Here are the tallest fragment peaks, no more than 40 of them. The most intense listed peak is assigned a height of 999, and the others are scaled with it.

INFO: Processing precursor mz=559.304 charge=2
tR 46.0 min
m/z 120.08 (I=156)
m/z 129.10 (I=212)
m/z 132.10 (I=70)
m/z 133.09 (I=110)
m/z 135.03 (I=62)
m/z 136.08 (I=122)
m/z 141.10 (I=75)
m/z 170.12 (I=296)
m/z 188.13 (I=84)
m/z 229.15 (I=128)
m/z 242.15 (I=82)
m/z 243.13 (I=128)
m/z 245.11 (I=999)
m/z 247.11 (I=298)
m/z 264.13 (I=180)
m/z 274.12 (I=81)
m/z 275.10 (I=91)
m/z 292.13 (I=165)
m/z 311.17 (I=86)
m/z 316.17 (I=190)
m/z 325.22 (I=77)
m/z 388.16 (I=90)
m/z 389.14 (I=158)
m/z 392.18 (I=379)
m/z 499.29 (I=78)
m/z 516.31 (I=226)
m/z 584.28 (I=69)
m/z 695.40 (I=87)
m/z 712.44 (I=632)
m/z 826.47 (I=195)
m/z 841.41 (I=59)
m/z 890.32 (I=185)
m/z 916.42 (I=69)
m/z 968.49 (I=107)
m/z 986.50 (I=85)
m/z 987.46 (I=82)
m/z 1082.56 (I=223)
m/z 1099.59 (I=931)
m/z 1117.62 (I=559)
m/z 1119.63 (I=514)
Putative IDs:
1. QYNPVKQQL [0.99]
Modified residues: none
Monoisotopic mass: 1116.5928 Da
Share of listed intensity explained: 34%
Backbone bonds with an ion: 4 of 8
Protein match: Bifunctional coenzyme A synthase (COASY, Q13057)
Location: 125-133
Order not shown by the fragments: Q1-Y2, P4-V5, K6-Q8
Fragment assignments:
132.10: y1
516.31: y4
712.44: y6
826.47: y7
292.13: b2
986.50: b8
242.15: y2-H2O
243.13: y2-NH3
499.29: y4-NH3
695.40: y6-NH3
274.12: b2-H2O
275.10: b2-NH3
388.16: b3-H2O
389.14: b3-NH3
584.28: b5-H2O
841.41: b7-NH3
968.49: b8-H2O
264.13: a2
311.17: int NPV
325.22: int PVK
136.08: Y immonium

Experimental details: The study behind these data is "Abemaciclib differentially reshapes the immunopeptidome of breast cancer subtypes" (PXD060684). The biological material was derived from Homo sapiens. Recorded for this sample: strain: CAMA-1; material: cell line; health: breast adenocarcinoma (HR+); treatment: abemaciclib. The experiment did not involve protease digestion of the sample. MS used: LTQ FT.